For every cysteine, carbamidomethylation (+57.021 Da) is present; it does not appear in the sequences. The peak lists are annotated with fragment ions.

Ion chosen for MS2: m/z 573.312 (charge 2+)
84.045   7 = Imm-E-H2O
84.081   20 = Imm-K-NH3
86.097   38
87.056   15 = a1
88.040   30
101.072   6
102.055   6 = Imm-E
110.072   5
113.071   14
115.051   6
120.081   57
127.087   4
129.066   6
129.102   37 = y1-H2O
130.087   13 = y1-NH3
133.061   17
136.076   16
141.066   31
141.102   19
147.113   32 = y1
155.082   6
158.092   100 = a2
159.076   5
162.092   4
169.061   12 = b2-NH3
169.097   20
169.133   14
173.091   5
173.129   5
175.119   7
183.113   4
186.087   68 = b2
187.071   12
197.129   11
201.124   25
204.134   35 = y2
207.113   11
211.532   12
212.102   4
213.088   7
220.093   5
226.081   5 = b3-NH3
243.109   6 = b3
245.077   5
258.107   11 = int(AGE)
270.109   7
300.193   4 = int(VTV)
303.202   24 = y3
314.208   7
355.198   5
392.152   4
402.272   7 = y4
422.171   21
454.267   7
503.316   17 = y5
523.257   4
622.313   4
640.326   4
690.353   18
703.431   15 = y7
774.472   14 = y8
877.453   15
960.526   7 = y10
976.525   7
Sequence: NAGEATVTVVGK - 99%
Mods: none | Share of listed intensity explained: 47% | Bonds covered: 9 of 11 | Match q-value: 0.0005 | Precursor neutral mass: 1144.609 Da | Order taken from the database: N1-A2, T6-V7

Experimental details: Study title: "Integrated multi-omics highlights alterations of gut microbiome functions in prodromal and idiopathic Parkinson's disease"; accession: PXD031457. Recorded for this sample: organism: human gut metagenome; material: feces. Digestion protease: trypsin. Which instrument? Q Exactive HF.